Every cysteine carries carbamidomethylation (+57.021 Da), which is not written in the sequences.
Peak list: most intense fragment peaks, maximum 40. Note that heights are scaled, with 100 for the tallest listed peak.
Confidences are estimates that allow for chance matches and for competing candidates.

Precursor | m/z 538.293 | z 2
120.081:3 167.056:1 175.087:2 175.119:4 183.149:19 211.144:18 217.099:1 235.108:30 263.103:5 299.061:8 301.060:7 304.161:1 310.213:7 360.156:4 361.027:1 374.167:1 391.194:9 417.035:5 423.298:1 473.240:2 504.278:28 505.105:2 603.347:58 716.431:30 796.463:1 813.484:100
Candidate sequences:
  DFPLVISER | near certain
PTMs: none
Monoisotopic mass: 1074.5710 Da
Observed mass: 1074.571 Da
Peak annotations: 813.484 = y7 | 603.347 = y5 | 235.108 = a2 | 716.431 = y6 | 504.278 = y4 | 183.149 = PL-CO internal | 211.144 = PL internal | 391.194 = y3 | 310.213 = PLV internal | 263.103 = b2 | 360.156 = b3 | 175.119 = y1 | 120.081 = imm F | 473.240 = b4 | 374.167 = y3-NH3 | 423.298 = PLVI internal | 796.463 = y7-NH3 | 304.161 = y2

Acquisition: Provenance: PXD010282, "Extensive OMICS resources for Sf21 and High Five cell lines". The study's record names Spodoptera frugiperda and Trichoplusia ni. Digested with trypsin. Peaks come from MaxQuant's processed lists, in which most multiply charged fragments are given as 1+.